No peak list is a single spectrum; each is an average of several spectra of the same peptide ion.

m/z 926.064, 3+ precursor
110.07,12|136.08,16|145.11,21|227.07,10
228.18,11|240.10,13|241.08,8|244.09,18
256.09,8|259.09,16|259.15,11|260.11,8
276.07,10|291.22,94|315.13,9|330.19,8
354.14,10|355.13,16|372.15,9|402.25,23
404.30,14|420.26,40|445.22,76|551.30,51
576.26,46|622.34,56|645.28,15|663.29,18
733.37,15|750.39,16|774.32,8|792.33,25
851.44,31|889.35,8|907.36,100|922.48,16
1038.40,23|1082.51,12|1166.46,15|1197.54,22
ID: (itraq4)-NADMSEDMQQDAVDC(cam)ATQAMEK(itraq4) [99%]
Modified residues: an iTRAQ 4-plex tag on the N-terminus, carbamidomethylation on C15 and an iTRAQ 4-plex tag on K22
Bonds covered: 18 of 21
Order not shown by the fragments: Q10-V13
Interpreted peaks:
| m/z | ion |
|---|---|
| 145.11 | tag ion |
| 244.09 | QD internal |
| 259.15 | b1 |
| 260.11 | MQ internal |
| 276.07 | DC(cam) internal |
| 291.22 | y1 |
| 315.13 | QDA internal |
| 330.19 | b2 |
| 372.15 | QQD internal |
| 402.25 | y2-H2O |
| 420.26 | y2 |
| 445.22 | b3 |
| 551.30 | y3 |
| 576.26 | b4 |
| 622.34 | y4 |
| 645.28 | b5-H2O |
| 663.29 | b5 |
| 733.37 | y5-NH3 |
| 750.39 | y5 |
| 774.32 | b6-H2O |
| 792.33 | b6 |
| 851.44 | y6 |
| 889.35 | b7-H2O |
| 907.36 | b7 |
| 922.48 | y7 |
| 1038.40 | b8 |
| 1082.51 | y8 |
| 1166.46 | b9 |
| 1197.54 | y9 |

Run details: This one is from Plasmodium falciparum. These are HCD spectra.